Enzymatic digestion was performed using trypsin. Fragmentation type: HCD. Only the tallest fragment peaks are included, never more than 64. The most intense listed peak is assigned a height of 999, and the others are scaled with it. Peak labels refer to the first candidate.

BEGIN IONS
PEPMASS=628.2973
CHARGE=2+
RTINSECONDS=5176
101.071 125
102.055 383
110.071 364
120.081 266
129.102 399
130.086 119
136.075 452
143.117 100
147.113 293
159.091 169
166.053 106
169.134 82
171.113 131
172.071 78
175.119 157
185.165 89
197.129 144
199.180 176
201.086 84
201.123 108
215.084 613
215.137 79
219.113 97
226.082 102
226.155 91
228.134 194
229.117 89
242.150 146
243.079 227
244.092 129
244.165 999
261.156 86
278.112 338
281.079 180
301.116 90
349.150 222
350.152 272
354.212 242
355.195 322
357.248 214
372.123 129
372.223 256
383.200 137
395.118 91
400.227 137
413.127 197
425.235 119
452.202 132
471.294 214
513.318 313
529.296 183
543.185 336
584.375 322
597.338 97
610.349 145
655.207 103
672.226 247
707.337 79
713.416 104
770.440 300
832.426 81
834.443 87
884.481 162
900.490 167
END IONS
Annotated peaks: immonium Q = 101.071 | immonium E = 102.055 | y1-18 = 129.102 | y1-17 = 130.086 | y1 = 147.113 | a2 = 215.084 | y2-18 = 226.155 | b2 = 243.079 | y2 = 244.165 | int ENG = 301.116 | y3-18 = 354.212 | y3-17 = 355.195 | b3 = 372.123 | y3 = 372.223 | y4 = 471.294 | b5 = 543.185 | y5 = 584.375 | b6-17 = 655.207 | b6 = 672.226 | y6 = 713.416 | y7 = 770.440 | y8 = 884.481
Top hit: C(+39.99)VENGELVQPK (40%) or other (60%)
Precursor neutral mass: 1254.580 Da